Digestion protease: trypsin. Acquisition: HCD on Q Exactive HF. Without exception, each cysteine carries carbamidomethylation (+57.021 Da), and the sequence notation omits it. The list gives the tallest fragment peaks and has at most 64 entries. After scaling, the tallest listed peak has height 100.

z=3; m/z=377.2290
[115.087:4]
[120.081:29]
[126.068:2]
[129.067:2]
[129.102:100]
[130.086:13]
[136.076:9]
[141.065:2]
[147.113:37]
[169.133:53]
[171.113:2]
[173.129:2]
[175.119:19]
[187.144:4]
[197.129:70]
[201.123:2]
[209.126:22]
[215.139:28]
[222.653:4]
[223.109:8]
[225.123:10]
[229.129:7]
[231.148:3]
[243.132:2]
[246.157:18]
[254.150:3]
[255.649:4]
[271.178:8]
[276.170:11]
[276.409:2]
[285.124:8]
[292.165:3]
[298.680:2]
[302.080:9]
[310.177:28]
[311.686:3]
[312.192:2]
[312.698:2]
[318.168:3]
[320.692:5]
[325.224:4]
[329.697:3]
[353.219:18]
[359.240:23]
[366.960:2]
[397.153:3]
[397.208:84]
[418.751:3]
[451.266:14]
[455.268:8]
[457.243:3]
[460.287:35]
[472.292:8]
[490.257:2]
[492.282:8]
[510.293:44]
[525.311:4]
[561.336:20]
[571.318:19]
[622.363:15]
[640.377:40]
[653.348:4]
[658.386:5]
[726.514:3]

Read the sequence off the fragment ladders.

Precursor (3+) at m/z 377.2290: neutral mass 1128.665 Da.

y series (read from the C-terminus; start 19.018, water plus a proton):
y1 175.119: +156.101 = R
y2 246.157: +71.038 = A
y3 359.240: +113.083 = L/I
y4 460.287: +101.047 = T
y5 561.336: +101.049 = T
y6 658.386: +97.050 = P
Interval from the last y ion to the full peptide (MH+): 471.29 = a gap that this step does not resolve

For the b series, read from the N-terminus and start from a proton (1.007):
b2 276.170: +275.163 = a gap that could be F + K
b4 472.292: +196.122 = a gap that could be P + V

That gives [275.163 Da][196.122 Da]PTTLAR; these steps do not settle the rest. Any L could be I.

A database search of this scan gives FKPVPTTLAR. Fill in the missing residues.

275.163: FK, 275.163 by calculation
196.122: PV, 196.121 by calculation
Calculated mass 1128.666 Da; observed 1128.665 Da.

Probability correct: 99%
Explained peaks: F immonium 120.081; y(1) 175.119; y(2)-NH3 229.129; y(2) 246.157; b(2) 276.170; y(6)-H2O(2+) 320.692; KPV internal 325.224; y(6)(2+) 329.697; y(3) 359.240; y(8)-H2O(2+) 418.751; b(4)-NH3 455.268; y(4) 460.287; b(4) 472.292; y(5) 561.336; y(6)-H2O 640.377; y(6) 658.386